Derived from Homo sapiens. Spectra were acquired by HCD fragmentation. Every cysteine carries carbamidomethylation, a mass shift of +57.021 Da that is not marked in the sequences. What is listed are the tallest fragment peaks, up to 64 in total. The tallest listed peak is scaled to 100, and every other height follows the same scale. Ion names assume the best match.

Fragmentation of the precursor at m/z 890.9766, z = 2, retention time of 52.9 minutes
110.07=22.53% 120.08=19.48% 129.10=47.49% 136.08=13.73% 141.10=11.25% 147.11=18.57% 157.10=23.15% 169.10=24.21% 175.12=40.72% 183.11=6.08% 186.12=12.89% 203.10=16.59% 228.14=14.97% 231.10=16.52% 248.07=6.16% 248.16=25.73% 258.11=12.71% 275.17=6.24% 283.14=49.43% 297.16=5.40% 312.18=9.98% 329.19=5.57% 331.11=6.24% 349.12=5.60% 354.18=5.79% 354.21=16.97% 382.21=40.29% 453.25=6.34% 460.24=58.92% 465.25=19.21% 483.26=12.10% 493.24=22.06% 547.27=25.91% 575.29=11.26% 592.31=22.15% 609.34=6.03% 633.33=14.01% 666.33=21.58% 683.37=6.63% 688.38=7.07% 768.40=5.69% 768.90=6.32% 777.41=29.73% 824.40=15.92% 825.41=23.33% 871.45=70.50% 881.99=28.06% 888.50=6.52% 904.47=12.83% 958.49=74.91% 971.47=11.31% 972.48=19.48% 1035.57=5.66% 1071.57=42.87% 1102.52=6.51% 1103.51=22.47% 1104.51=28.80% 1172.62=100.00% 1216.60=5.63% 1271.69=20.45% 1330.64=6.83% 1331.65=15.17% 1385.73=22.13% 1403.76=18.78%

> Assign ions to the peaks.
147.11 = y1 +K; 248.16 = y2 +T; 460.24 = y4 +PD; 547.27 = y5 +S; 871.45 = y8 +PNL; 958.49 = y9 +S; 1071.57 = y10 +L; 1172.62 = y11 +T; 1271.69 = y12 +V; 1385.73 = y13 +N; 777.41 = y15^2+ +PA; 157.10 = b2 +GV; 228.14 = b3 +A; 609.34 = b7; 768.40 = y15-H2O^2+; 768.90 = y15-NH3^2+; 493.24 = b6-NH3; 592.31 = b7-NH3; 129.10 = a2; 141.10 = internal-AP-CO; 169.10 = internal-AP; 283.14 = internal-PAN; 354.18 = internal-APAN; 382.21 = internal-PANV; 483.26 = internal-PANVT

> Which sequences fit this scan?
GVAPANVTLSPNLSPDTK
Confidence: very strong
Not ruled out: none

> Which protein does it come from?
FERM, ARHGEF and pleckstrin domain-containing protein 1 (FARP1, Q9Y4F1), residues 490 to 507.

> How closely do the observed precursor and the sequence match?
The computed m/z is 890.9756; the error is therefore +1.1 ppm.